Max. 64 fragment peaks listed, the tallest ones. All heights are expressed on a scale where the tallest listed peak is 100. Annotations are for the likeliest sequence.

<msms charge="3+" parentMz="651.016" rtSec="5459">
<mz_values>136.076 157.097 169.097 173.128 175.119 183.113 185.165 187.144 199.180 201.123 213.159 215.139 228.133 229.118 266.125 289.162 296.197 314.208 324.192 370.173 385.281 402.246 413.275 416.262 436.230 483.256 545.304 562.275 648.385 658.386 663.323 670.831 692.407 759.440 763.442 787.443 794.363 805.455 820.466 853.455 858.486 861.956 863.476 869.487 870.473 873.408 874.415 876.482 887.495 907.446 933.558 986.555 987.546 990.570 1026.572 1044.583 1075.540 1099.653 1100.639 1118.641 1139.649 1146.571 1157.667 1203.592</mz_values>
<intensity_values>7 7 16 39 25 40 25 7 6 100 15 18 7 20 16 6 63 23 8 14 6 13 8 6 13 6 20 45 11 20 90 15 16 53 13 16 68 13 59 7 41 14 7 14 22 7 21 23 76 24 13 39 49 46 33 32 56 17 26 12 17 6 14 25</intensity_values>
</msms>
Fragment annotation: 175.119: y1, 289.162: y2, 402.246: y3, 562.275: y4, 663.323: y5, 794.363: y6, 907.446: y7, 1075.540: y9, 1146.571: y10, 1203.592: y11, 670.831: y12²⁺, 861.956: y16²⁺, 229.118: b2, 805.455: b8, 876.482: b9, 1044.583: b11, 1157.667: b12, 853.455: y16-NH3²⁺, 324.192: b3-H2O, 787.443: b8-H2O, 858.486: b9-H2O, 1026.572: b11-H2O, 1139.649: b12-H2O, 201.123: a2, 314.208: a3, 169.097: internal AP, 185.165: internal VL-CO, 213.159: internal VL, 228.133: internal IN, 266.125: internal AHG
Proposed peptide: EVLVVAHGAPALMTC[Carbamidomethyl]INR
Certainty: very strong
Alternatives: none
Molecular formula: C84H143N25O24S2 | Theoretical neutral mass: 1950.0179 Da | Explained intensity: 51% | Bonds covered: 12 of 17 | Neutral mass: 1950.026 Da

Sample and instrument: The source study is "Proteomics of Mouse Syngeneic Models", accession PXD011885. This sample is of Mus musculus origin. Sample details: strain: LLCsr; tumor type: lung cancer; extract: membrane-enriched fraction. Cleavage enzyme: trypsin. MS instrument: Q Exactive | fragmentation: HCD.